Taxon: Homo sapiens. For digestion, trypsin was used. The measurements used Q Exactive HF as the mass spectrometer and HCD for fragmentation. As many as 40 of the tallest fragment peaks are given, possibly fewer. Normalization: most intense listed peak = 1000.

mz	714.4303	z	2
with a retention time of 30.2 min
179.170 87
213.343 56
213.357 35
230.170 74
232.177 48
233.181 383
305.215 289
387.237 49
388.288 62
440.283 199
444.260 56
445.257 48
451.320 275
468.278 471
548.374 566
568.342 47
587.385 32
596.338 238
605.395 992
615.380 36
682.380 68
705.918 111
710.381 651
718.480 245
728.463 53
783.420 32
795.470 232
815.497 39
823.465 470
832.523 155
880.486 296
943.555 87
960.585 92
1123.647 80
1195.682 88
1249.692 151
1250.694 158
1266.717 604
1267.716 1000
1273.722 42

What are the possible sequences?
#1 [TMTpro]-YQNIGPK[TMTpro] (99%)

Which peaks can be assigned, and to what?
whole tag 305.215
a1 440.283
y1 451.320
b1 468.278
y2 548.374
a2 568.342
y3-H2O 587.385
b2 596.338
y3 605.395
a3 682.380
parent-NH3^2 705.918
b3 710.381
y4 718.480
a4 795.470
y5-NH3 815.497
b4 823.465
y5 832.523
b5 880.486
y6-NH3 943.555
y6 960.585

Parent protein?
Aldehyde oxidase (AOX1, Q06278), residues 567 to 573.

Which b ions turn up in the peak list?
b1, b2, b3, b4 and b5.